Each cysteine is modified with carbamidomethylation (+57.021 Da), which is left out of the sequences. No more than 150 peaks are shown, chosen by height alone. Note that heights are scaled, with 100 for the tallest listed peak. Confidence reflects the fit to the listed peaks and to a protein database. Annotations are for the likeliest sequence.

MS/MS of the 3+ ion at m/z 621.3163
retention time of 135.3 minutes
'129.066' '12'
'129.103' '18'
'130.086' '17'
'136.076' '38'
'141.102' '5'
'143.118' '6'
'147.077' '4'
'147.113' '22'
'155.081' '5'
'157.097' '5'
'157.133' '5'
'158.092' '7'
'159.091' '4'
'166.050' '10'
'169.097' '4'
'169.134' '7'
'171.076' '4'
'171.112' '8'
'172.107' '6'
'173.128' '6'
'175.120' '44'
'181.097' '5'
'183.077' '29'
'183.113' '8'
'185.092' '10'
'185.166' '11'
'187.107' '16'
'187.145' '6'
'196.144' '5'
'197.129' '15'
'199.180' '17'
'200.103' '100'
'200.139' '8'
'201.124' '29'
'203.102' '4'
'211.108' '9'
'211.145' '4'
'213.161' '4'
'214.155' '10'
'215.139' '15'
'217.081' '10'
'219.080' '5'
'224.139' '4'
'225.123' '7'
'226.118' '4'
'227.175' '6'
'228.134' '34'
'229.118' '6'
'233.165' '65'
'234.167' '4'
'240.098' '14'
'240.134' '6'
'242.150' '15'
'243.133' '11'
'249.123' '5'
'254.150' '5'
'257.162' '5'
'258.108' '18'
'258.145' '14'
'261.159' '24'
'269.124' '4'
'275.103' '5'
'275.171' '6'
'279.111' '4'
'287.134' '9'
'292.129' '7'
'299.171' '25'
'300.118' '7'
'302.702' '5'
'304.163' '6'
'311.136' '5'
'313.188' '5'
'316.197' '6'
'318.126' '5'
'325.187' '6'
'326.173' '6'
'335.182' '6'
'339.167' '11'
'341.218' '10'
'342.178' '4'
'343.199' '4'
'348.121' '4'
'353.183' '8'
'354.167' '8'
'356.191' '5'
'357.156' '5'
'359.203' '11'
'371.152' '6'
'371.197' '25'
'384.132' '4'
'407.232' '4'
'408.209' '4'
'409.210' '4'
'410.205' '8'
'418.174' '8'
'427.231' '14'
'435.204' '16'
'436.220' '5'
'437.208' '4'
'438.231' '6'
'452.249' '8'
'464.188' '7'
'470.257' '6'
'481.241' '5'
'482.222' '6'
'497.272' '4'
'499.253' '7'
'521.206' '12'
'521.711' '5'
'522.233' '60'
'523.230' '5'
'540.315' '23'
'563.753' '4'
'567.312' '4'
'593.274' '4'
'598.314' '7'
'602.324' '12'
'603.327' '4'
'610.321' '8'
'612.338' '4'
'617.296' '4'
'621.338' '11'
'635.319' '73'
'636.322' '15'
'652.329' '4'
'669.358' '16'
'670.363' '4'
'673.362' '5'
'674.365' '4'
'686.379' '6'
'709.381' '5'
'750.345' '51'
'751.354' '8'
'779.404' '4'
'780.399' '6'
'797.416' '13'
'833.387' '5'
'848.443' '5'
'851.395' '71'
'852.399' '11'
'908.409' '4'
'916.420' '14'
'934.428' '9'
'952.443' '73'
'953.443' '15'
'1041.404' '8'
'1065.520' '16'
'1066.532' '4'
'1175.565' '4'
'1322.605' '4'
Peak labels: 175.12 = y1 +R | 304.16 = y2 +E | 435.20 = y3 +M | 522.23 = y4 +S | 635.32 = y5 +L | 750.35 = y6 +D | 851.40 = y7 +T | 952.44 = y8 +T | 1065.52 = y9 +I | 200.10 = b2 +AQ | 299.17 = b3 +V | 427.23 = b4 +Q | 540.32 = b5 +L | 669.36 = b6 +E | 797.42 = b7 +Q | 158.09 = y1-NH3 | 287.13 = y2-NH3 | 418.17 = y3-NH3 | 833.39 = y7-H2O | 934.43 = y8-H2O | 1175.57 = y10-H2O | 183.08 = b2-NH3 | 410.21 = b4-NH3 | 652.33 = b6-NH3 | 779.40 = b7-H2O | 172.11 = a2 | 173.13 = int(LS-CO) | 183.11 = int(LS-H2O) | 185.09 = int(TT-H2O) | 187.15 = int(IT-CO) | 197.13 = int(IT-H2O) | 200.14 = int(QV-CO) | 201.12 = int(LS) | 203.10 = int(TT) | 214.16 = int(QL-CO) | 215.14 = int(IT) | 217.08 = int(TD) | 219.08 = int(SM) | 225.12 = int(LE-H2O) | 228.13 = int(QV) | 229.12 = int(DL) | 240.10 = int(EQ-H2O) | 242.15 = int(QL) | 243.13 = int(LE) | 258.11 = int(EQ) | 325.19 = int(QIT-H2O) | 341.22 = int(VQL) | 343.20 = int(QIT) | 348.12 = int(SME) | 356.19 = int(QVQ) | 499.25 = int(QLEQ) | 636.32 = y5 13C | 670.36 = b6 13C | 751.35 = y6 13C | 852.40 = y7 13C | 953.44 = y8 13C | 1066.53 = y9 13C
Hits:
1. AQVQLEQITTDLSMER, 99%
Monoisotopic mass: 1860.9251 Da; Error: +1.0 ppm; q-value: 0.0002; Precursor neutral mass: 1860.927 Da; Residues whose order the peaks leave open: A1-Q2

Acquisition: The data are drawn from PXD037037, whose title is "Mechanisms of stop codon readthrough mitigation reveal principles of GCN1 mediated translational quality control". Organisms in this study: Caenorhabditis elegans and Homo sapiens. Digestion: trypsin. The measurements used Q Exactive HF as the mass spectrometer and HCD for fragmentation.